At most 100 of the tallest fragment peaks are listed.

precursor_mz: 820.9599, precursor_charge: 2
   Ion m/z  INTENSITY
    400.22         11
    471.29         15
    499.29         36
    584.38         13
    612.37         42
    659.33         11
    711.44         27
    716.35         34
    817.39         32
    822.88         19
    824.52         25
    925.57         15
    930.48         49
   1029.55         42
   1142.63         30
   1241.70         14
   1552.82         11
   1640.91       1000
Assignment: KGDVVIVLTGWRPGSG - strong
Molecular formula: C74H121N21O21; Calculated monoisotopic mass: 1639.9046 Da; Error: +0.4 ppm; Share of listed intensity explained: 98%; Protein: Pyruvate kinase PKM (Pkm, P52480); Location: 505-520; Observed mass: 1639.905 Da; Peptide ends: one end was not made by the enzyme; Stretches of unproven order: K1-V4, W11-G16
Labelled peaks: {"y6": 659.33, "y7": 716.35, "y8": 817.39, "y9": 930.48, "y10": 1029.55, "y11": 1142.63, "y12": 1241.70, "b4": 400.22, "b5": 499.29, "b6": 612.37, "b7": 711.44, "b8": 824.52, "b9": 925.57, "a5": 471.29, "a6": 584.38, "p": 1640.91}

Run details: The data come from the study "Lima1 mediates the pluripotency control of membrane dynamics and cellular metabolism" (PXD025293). Material from Mus musculus was analysed. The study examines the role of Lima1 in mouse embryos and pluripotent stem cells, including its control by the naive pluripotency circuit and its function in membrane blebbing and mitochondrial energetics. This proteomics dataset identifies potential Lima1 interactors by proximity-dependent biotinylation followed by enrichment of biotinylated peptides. Experimental condition: treatment: proximity-dependent biotinylation of Lima1 interactors; extract: anti-biotin antibody enrichment of biotinylated peptides. Digestion enzyme: trypsin. The peptides were measured on timsTOF Pro. Note that fragments of known charge are reported as if singly charged.